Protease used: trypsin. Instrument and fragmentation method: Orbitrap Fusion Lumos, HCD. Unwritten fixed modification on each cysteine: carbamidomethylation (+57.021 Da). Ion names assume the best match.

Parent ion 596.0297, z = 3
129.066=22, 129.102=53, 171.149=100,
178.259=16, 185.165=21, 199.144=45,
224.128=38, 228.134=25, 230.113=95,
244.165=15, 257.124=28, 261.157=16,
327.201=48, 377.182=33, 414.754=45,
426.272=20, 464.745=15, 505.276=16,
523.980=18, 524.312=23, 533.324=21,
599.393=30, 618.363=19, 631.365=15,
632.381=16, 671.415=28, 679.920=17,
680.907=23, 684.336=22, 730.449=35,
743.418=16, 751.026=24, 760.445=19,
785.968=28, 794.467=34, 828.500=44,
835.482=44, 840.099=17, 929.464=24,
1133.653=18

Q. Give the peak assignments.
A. 171.149: a2, 199.144: b2, 228.134: internal-VQ, 230.113: y2, 327.201: b3, 377.182: y3, 414.754: y7^2+, 426.272: b4, 505.276: y4, 599.393: internal-PLIKF, 618.363: y5, 631.365: y11^2+, 680.907: y12^2+, 730.449: y13^2+, 785.968: y14-17^2+, 794.467: y14^2+, 828.500: y7, 835.482: y15-17^2+, 1133.653: y10

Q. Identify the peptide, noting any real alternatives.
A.
1. VVQVVKPHAPLIKFPN [very high]

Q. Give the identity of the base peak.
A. The m/z 171.149 peak is a2, meaning the first 2 residues (VV), charge 1+, minus CO.

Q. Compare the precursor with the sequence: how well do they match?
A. The expected m/z is 596.0294, making the error +0.4 ppm.

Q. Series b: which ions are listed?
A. b2, b3 and b4.